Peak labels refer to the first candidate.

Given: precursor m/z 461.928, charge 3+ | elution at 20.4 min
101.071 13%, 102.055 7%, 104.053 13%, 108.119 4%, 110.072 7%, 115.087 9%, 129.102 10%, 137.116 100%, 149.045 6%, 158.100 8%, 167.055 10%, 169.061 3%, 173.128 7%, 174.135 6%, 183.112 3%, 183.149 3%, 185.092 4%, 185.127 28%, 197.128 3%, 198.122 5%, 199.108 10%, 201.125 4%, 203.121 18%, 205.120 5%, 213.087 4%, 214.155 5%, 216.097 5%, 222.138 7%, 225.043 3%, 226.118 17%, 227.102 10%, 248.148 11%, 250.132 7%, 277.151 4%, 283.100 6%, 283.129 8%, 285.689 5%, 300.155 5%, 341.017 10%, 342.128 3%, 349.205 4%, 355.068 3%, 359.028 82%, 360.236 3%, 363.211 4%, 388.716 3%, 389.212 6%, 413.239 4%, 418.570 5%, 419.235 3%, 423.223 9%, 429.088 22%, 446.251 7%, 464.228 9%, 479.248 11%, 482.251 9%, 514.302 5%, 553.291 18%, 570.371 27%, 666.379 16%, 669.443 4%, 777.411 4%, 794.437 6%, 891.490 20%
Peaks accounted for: {"360.236": "y(2) +K[+57.0215]R", "570.371": "y(4) +PL", "285.689": "y(4)^2", "669.443": "y(5) +V", "169.061": "b(2)-NH3", "283.100": "b(3)-NH3", "101.071": "a(1)"}
Likeliest peptide: QGNLSSQVPLK[+57.0215]R
Estimated confidence: tentative
Neutral mass: 1382.762 Da

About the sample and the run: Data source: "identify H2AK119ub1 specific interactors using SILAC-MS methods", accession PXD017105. Species sampled: Homo sapiens. Sample details: strain: HEK293T; material: nuclear extract pull-down; extract: mononucleosome pull-down, in-gel digest; bait: H2AK119ub1 mononucleosome and unmodified H2A mononucleosome mixed. Protein digestion was performed with trypsin. Acquisition details: instrument Q Exactive, fragmentation HCD.